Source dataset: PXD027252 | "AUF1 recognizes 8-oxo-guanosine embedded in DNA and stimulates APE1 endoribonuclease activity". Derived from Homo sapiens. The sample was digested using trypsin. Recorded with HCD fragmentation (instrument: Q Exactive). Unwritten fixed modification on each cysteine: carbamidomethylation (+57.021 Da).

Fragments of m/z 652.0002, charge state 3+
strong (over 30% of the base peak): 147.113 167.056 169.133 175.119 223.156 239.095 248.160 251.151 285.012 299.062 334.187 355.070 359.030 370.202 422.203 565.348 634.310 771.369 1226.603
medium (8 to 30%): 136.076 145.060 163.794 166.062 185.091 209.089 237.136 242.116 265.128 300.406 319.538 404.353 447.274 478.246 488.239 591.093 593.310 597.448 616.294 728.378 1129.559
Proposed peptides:
1. GSPVHIHPSSALHEQETK 99%
Mods: none | Elemental formula: C84H132N26O28 | Neutral mass: 1952.979 Da
Labelled peaks: 147.113 is y(1), 248.160 is y(2), 634.310 is y(5), 771.369 is y(6), 1129.559 is y(10), 1226.603 is y(11), 145.060 is b(2), 242.116 is b(3), 478.246 is b(5), 728.378 is b(7), 488.239 is y(4)-NH3, 616.294 is y(5)-H2O, 334.187 is int(PVH), 447.274 is int(PVHI), 593.310 is int(PSSALH)